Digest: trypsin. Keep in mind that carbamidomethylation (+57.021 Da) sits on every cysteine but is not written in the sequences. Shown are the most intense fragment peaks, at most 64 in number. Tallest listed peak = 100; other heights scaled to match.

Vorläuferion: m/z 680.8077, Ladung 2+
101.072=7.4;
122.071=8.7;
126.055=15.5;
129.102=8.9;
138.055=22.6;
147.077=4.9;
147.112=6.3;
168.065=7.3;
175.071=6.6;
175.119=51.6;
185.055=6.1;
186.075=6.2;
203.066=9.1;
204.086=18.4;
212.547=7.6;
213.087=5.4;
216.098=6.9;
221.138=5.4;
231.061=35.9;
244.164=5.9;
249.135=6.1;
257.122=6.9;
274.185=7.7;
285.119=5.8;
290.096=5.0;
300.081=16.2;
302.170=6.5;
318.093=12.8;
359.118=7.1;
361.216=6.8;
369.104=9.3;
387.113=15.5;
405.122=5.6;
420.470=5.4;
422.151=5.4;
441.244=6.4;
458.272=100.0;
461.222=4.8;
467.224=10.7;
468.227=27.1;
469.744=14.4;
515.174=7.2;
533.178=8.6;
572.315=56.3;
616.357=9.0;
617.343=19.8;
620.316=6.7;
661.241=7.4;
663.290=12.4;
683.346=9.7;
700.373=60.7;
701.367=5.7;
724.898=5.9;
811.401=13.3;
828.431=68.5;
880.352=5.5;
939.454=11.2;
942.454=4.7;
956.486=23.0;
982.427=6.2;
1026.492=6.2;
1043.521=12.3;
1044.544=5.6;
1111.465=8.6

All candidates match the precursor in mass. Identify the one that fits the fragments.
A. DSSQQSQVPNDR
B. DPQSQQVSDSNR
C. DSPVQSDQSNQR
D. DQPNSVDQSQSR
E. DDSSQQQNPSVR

Candidate E: DDSSQQQNPSVR.

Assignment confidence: very high
Explained peaks: 101.072: imm. Q, 147.077: int SS-CO, 175.071: int SS, 175.119: y1, 203.066: a2, 216.098: int SQ, 231.061: b2, 257.122: int QQ, 274.185: y2, 290.096: a3, 300.081: b3-H2O, 318.093: b3, 361.216: y3, 387.113: b4-H2O, 405.122: b4, 441.244: y4-NH3, 458.272: y4, 469.744: y8-H2O++, 515.174: b5-H2O, 533.178: b5, 572.315: y5, 661.241: b6, 683.346: y6-NH3, 700.373: y6, 811.401: y7-NH3, 828.431: y7, 939.454: y8-NH3, 956.486: y8, 1026.492: y9-NH3, 1043.521: y9